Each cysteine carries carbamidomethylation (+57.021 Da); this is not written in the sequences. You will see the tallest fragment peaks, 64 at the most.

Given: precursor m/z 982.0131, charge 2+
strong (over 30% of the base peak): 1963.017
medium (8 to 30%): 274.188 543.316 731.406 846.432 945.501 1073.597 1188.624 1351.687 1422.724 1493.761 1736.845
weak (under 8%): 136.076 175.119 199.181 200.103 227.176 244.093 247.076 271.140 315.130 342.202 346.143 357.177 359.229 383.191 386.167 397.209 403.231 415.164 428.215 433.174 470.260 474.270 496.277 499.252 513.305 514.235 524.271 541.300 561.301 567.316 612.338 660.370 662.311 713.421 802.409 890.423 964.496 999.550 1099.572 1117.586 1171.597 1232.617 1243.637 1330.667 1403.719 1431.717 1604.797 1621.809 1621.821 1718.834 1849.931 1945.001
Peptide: LLDQAAYDKVDAVSAEVR (confident, 99%)
Chemical formula: C85H139N23O30
Calculated monoisotopic mass: 1962.0058 Da
Precursor error: +3.0 ppm
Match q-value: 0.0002
Protein: Glutamate-1-semialdehyde 2,1-aminomutase (hemL2, A0ABY3Z3R8)
Organism: Streptomyces rimosus
Neutral mass: 1962.012 Da
Order taken from the database: none
Annotated peaks: 136.08 [immonium Y]; 175.12 [y1]; 199.18 [a2]; 200.10 [QA internal]; 227.18 [b2]; 244.09 [DQ internal]; 271.14 [QAA internal]; 274.19 [y2]; 315.13 [DQA internal]; 342.20 [b3]; 357.18 [LDQ internal]; 386.17 [DQAA internal]; 403.23 [y3]; 428.22 [LDQA internal]; 470.26 [b4]; 474.27 [y4]; 513.31 [a5]; 524.27 [b5-17]; 541.30 [b5]; 561.30 [y5]; 612.34 [b6]; 660.37 [y6]; 731.41 [y7]; 802.41 [y15-18^2]; 846.43 [y8]; 890.42 [b8]; 945.50 [y9]; 1073.60 [y10]; 1099.57 [b10-18]; 1117.59 [b10]; 1171.60 [y11-17]; 1188.62 [y11]; 1232.62 [b11]; 1351.69 [y12]; 1422.72 [y13]; 1493.76 [y14]; 1604.80 [y15-17]; 1621.82 [y15]; 1718.83 [y16-18]; 1736.85 [y16]; 1849.93 [y17]; 1963.02 [prec]

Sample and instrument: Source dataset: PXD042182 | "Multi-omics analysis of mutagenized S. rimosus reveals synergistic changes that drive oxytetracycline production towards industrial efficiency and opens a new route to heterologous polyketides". Biological source: Streptomyces rimosus subsp. rimosus. Sample conditions: material: cells. Digestion: trypsin. MS/MS acquired on Q Exactive HF. The software merged each recognised isotope cluster into one peak at charge 1.